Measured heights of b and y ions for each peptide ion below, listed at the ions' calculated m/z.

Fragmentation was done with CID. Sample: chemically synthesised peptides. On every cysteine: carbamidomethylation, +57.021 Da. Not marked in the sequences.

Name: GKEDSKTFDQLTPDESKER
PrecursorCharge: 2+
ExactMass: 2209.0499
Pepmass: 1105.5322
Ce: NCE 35
productMz: [315.1663, 430.1932, 432.2565, 517.2253, 519.2885, 601.8042, 625.3066, 645.3203, 648.3311, 659.3177, 724.3568, 732.8519, 746.3679, 763.3581, 783.3757, 846.3916, 847.4232, 860.4108, 890.9392, 893.4363, 948.4527, 953.9551, 961.4585, 1008.4633, 1012.9740, 1018.4764, 1074.5426, 1077.0215, 1136.5219, 1202.6012, 1249.6060, 1317.6281, 1350.6536, 1447.7063, 1464.6965, 1562.7333, 1565.7441, 1691.7759, 1693.8391, 1778.8079, 1780.8712, 1895.8981, 1906.9028]
relInt: [1, 8, 2, 4, 15, 1, 1, 14, 49, 1, 1, 1, 4, 5, 3, 1, 3, 100, 47, 9, 16, 1, 50, 84, 10, 3, 29, 2, 8, 75, 27, 24, 47, 2, 25, 27, 35, 9, 5, 1, 13, 1, 2]
annotation: ["b3", "b4", "y3", "b5", "y4", "y10++", "b11++", "b6", "y5", "y11++", "b13++", "y12++", "b7", "y6", "y13++", "b15++", "y14++", "y7", "y15++", "b8", "y16++", "b17++", "y8", "b9", "y17++", "b18++", "y9", "y18++", "b10", "y10", "b11", "y11", "b12", "b13", "y12", "b14", "y13", "b15", "y14", "b16", "y15", "y16", "b17"]

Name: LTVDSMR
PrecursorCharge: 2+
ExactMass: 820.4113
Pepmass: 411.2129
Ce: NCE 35
productMz: [175.1190, 215.1390, 304.1471, 306.1594, 314.2074, 354.6709, 393.1915, 429.2344, 508.2184, 516.2664, 607.2868, 647.3069, 708.3345]
relInt: [2, 36, 4, 3, 1, 2, 15, 5, 25, 2, 100, 1, 12]
annotation: ["y1", "b2", "y5++", "y2", "b3", "y6++", "y3", "b4", "y4", "b5", "y5", "b6", "y6"]

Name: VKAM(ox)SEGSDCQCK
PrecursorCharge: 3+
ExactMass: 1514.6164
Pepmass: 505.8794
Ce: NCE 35
productMz: [147.1128, 154.0754, 218.1047, 228.1707, 267.1412, 298.1200, 307.1435, 331.6625, 355.6335, 360.1733, 399.1495, 403.6893, 427.6602, 435.2020, 446.2432, 461.2028, 492.1815, 533.2752, 535.6975, 541.2181, 595.2327, 605.2474, 609.2152, 644.7338, 662.3178, 685.2627, 708.7812, 710.2596, 719.3392, 797.2916, 806.3713, 854.3131, 921.3982, 983.3557, 1070.3877, 1081.4288]
relInt: [6, 1, 1, 26, 3, 25, 28, 39, 46, 12, 40, 24, 100, 56, 31, 86, 26, 15, 36, 17, 76, 25, 5, 54, 46, 66, 14, 77, 25, 18, 21, 43, 9, 1, 1, 1]
annotation: ["y1", "y2++", "y3++", "b2", "b5++", "y4++", "y2", "b6++", "y5++", "b7++", "y6++", "b8++", "y7++", "y3", "b4", "b9++", "y8++", "b5", "y9++", "b10++", "y4", "b11++", "y10++", "y11++", "b6", "b12++", "y12++", "y5", "b7", "y6", "b8", "y7", "b9", "y8", "y9", "b10"]

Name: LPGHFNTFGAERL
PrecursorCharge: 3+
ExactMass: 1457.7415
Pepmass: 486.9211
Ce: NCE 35
productMz: [203.1159, 209.1264, 211.1441, 244.6450, 268.1656, 273.1557, 288.2030, 333.6715, 346.6899, 384.1954, 397.2138, 405.2245, 417.2456, 454.2352, 457.7296, 488.2827, 521.7589, 527.7695, 545.3042, 552.2929, 586.2802, 596.2989, 624.8096, 664.3307, 666.3358, 673.3360, 692.3726, 767.3835, 793.4203, 907.4632, 914.4519, 971.4734, 1042.5105, 1054.5316, 1191.5906]
relInt: [1, 1, 1, 1, 1, 4, 2, 2, 9, 7, 2, 2, 11, 1, 28, 1, 1, 1, 100, 1, 1, 1, 3, 13, 4, 28, 11, 9, 1, 1, 3, 1, 1, 1, 1]
annotation: ["b4++", "y3++", "b2", "y4++", "b3", "y5++", "y2", "b6++", "y6++", "b7++", "y7++", "b4", "y3", "y8++", "b8++", "y4", "b10++", "y9++", "y5", "b5", "b11++", "y10++", "y11++", "b12++", "b6", "y12++", "y6", "b7", "y7", "y8", "b8", "b9", "b10", "y9", "y10"]

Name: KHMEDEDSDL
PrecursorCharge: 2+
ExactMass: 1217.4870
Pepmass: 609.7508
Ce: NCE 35
productMz: [247.1288, 266.1612, 321.1392, 334.1609, 385.6605, 397.2016, 443.1740, 449.1878, 486.6900, 526.2442, 544.2035, 578.2304, 641.2712, 693.2574, 770.3138, 822.2999, 885.3407, 953.3405, 972.3727, 1087.3997, 1090.3993]
relInt: [4, 5, 1, 2, 1, 8, 4, 2, 4, 10, 100, 9, 7, 3, 8, 10, 11, 5, 10, 9, 1]
annotation: ["y2", "b2", "b5++", "y3", "b6++", "b3", "b7++", "y4", "b8++", "b4", "b9++", "y5", "b5", "y6", "b6", "y7", "b7", "y8", "b8", "b9", "y9"]

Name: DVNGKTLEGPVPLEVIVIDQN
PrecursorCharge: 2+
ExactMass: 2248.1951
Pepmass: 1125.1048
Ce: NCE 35
productMz: [329.1456, 376.1463, 386.1670, 489.2303, 506.2589, 514.2620, 588.2988, 604.3195, 615.3097, 660.8615, 701.3828, 725.3828, 728.3937, 774.9171, 800.4512, 831.4590, 857.4363, 880.9933, 914.4578, 929.4938, 932.5250, 937.5353, 961.0356, 995.0488, 1011.5106, 1018.0571, 1042.5779, 1059.0781, 1067.5913, 1110.5790, 1139.6306, 1207.6317, 1238.6991, 1320.7158, 1335.7518, 1392.7733, 1449.7584, 1521.8159, 1548.8268, 1634.9000, 1661.9109, 1735.9476, 1760.9792, 1864.0426, 1874.0634, 1921.0641, 1989.0903]
relInt: [1, 13, 1, 18, 1, 6, 26, 1, 6, 1, 15, 5, 15, 5, 7, 12, 93, 18, 11, 20, 3, 18, 7, 5, 5, 15, 2, 26, 4, 74, 71, 2, 1, 24, 14, 100, 15, 18, 23, 6, 35, 6, 33, 1, 32, 1, 8]
annotation: ["b3", "y3", "b4", "y4", "b10++", "b5", "y5", "b12++", "b6", "b13++", "y6", "b14++", "b7", "b15++", "y7", "b16++", "b8", "b17++", "b9", "y8", "y17++", "b18++", "y18++", "b19++", "b10", "y19++", "y9", "b20++", "y20++", "b11", "y10", "b12", "y11", "b13", "y12", "y13", "b14", "y14", "b15", "y15", "b16", "y16", "b17", "y17", "b18", "y18", "b19"]

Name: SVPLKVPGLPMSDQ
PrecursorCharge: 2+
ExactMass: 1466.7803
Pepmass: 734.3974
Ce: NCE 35
productMz: [262.1034, 284.1605, 349.1354, 361.2340, 397.2445, 446.2867, 480.1759, 525.3395, 536.2788, 560.3334, 577.2286, 592.8208, 624.4079, 641.3472, 661.3629, 690.3127, 690.8814, 721.4607, 747.3342, 778.4822, 844.3869, 891.5662, 943.4553, 988.6190, 1071.5503, 1119.6594, 1184.6344, 1206.6915, 1281.6871, 1321.7184]
relInt: [1, 1, 1, 1, 1, 1, 1, 1, 1, 1, 13, 1, 10, 100, 4, 2, 1, 1, 1, 1, 15, 12, 3, 1, 1, 1, 1, 1, 2, 2]
annotation: ["y2", "b3", "y3", "b7++", "b4", "b9++", "y4", "b5", "y10++", "b11++", "y5", "y11++", "b6", "y12++", "b13++", "y6", "y13++", "b7", "y7", "b8", "y8", "b9", "y9", "b10", "y10", "b11", "y11", "b12", "y12", "b13"]

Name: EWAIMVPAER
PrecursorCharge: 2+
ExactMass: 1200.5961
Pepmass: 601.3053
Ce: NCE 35
productMz: [175.1190, 286.1635, 304.1616, 316.1292, 351.6838, 375.1987, 387.1663, 408.2258, 443.7444, 472.2514, 500.2504, 536.7841, 571.3198, 631.2908, 702.3604, 730.3593, 815.4444, 827.4120, 886.4815, 898.4492, 1027.4917, 1072.5608]
relInt: [1, 1, 1, 5, 1, 1, 10, 1, 1, 100, 13, 1, 49, 10, 84, 17, 18, 1, 17, 1, 1, 1]
annotation: ["y1", "y5++", "y2", "b2", "y6++", "y3", "b3", "y7++", "y8++", "y4", "b4", "y9++", "y5", "b5", "y6", "b6", "y7", "b7", "y8", "b8", "b9", "y9"]

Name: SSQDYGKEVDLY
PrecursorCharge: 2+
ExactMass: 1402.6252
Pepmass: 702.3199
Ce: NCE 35
productMz: [295.1652, 303.1299, 410.1922, 412.2134, 418.1569, 493.7451, 497.7274, 509.2606, 551.2586, 555.2409, 581.2202, 611.7830, 615.2878, 638.2416, 638.3032, 766.3366, 766.3981, 823.4196, 895.3792, 986.4829, 994.4476, 1101.5099, 1109.4746, 1222.5586, 1229.5685]
relInt: [8, 2, 6, 1, 6, 1, 2, 2, 1, 36, 12, 100, 11, 5, 5, 7, 7, 15, 4, 8, 27, 6, 32, 15, 1]
annotation: ["y2", "b3", "y3", "y7++", "b4", "y8++", "b9++", "y4", "y9++", "b10++", "b5", "b11++", "y10++", "b6", "y5", "b7", "y6", "y7", "b8", "y8", "b9", "y9", "b10", "b11", "y10"]

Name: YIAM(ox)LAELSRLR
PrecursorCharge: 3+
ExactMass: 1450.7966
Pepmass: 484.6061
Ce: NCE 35
productMz: [175.1190, 266.1717, 277.1547, 288.2030, 322.7137, 348.1918, 387.2350, 422.7536, 444.3041, 479.2956, 495.2272, 531.3362, 552.8134, 582.8077, 588.3319, 608.3112, 644.8739, 679.3484, 773.4628, 808.3909, 921.4750, 1008.5070]
relInt: [1, 1, 6, 1, 1, 1, 1, 2, 1, 1, 1, 1, 5, 1, 100, 1, 4, 1, 1, 1, 1, 1]
annotation: ["y1", "y4++", "b2", "y2", "y5++", "b3", "y6++", "y7++", "y3", "y8++", "b4", "y4", "y9++", "b10++", "y10++", "b5", "y11++", "b6", "y6", "b7", "b8", "b9"]

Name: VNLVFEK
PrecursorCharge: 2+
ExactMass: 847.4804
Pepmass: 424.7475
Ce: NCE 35
productMz: [147.1128, 214.1186, 261.6497, 276.1554, 318.1918, 327.2027, 375.2133, 423.2238, 426.2711, 522.2922, 573.3395, 635.3763, 702.3821, 749.4192]
relInt: [9, 44, 1, 4, 1, 23, 1, 1, 1, 46, 1, 100, 4, 24]
annotation: ["y1", "b2", "y4++", "y2", "y5++", "b3", "y6++", "y3", "b4", "y4", "b5", "y5", "b6", "y6"]

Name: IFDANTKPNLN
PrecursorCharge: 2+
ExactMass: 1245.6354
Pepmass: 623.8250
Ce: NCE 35
productMz: [246.1448, 261.1598, 293.1714, 360.1878, 376.1867, 436.2352, 444.2347, 447.2238, 457.2405, 501.2562, 557.7982, 561.2667, 567.2829, 585.3355, 662.3144, 686.3832, 790.4094, 800.4261, 871.4632, 887.4622, 986.4902, 1001.5051, 1114.5891, 1133.5586]
relInt: [3, 31, 1, 1, 31, 2, 1, 18, 42, 4, 41, 21, 24, 36, 32, 33, 38, 47, 25, 2, 100, 10, 7, 5]
annotation: ["y2", "b2", "y5++", "y3", "b3", "y8++", "b8++", "b4", "y4", "b9++", "b10++", "b5", "y10++", "y5", "b6", "y6", "b7", "y7", "y8", "b8", "y9", "b9", "b10", "y10"]

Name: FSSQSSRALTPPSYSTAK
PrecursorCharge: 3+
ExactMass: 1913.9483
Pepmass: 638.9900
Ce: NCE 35
productMz: [218.1499, 235.1077, 285.1501, 319.1976, 322.1397, 377.1925, 390.6854, 406.2296, 425.7189, 426.2039, 450.1983, 476.2427, 482.7460, 532.7848, 533.2698, 537.2303, 581.7962, 624.2624, 630.3226, 646.3539, 656.3250, 673.8386, 689.8699, 733.3859, 753.3777, 755.3702, 780.3635, 797.4152, 840.9312, 850.4305, 851.4006, 884.4472, 884.9286, 951.4782, 964.4847, 1064.5623, 1065.5323, 1135.5994, 1162.5851, 1259.6378, 1378.7325]
relInt: [1, 2, 1, 1, 1, 3, 1, 1, 47, 18, 3, 13, 11, 2, 26, 2, 4, 16, 19, 1, 1, 1, 5, 13, 15, 2, 2, 5, 18, 100, 26, 6, 6, 14, 5, 1, 22, 1, 1, 1, 1]
annotation: ["y2", "b2", "y5++", "y3", "b3", "y7++", "b7++", "y4", "y8++", "b8++", "b4", "y9++", "b9++", "y10++", "b10++", "b5", "b11++", "b6", "b12++", "y12++", "y6", "b13++", "y13++", "y14++", "y7", "b14++", "b7", "y15++", "y16++", "y8", "b8", "y17++", "b17++", "y9", "b9", "y10", "b10", "y11", "b11", "b12", "y13"]

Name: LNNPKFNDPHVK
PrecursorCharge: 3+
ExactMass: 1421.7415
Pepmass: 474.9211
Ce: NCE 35
productMz: [147.1128, 228.1343, 240.6501, 246.1812, 284.1661, 298.1635, 342.1772, 355.1850, 383.2401, 428.7192, 439.2299, 472.2352, 480.2929, 492.7667, 520.7616, 541.2931, 567.3250, 589.2911, 595.3198, 598.3146, 638.8253, 655.3360, 709.3628, 714.3933, 828.4363, 856.4312, 943.4632, 984.5261]
relInt: [1, 21, 16, 2, 1, 2, 6, 1, 3, 5, 5, 1, 20, 2, 1, 41, 1, 23, 5, 100, 13, 53, 3, 1, 1, 3, 7, 1]
annotation: ["y1", "b2", "y4++", "y2", "b5++", "y5++", "b3", "y6++", "y3", "y7++", "b4", "b8++", "y4", "y8++", "b9++", "y9++", "b5", "b10++", "y5", "y10++", "b11++", "y11++", "y6", "b6", "b7", "y7", "b8", "y8"]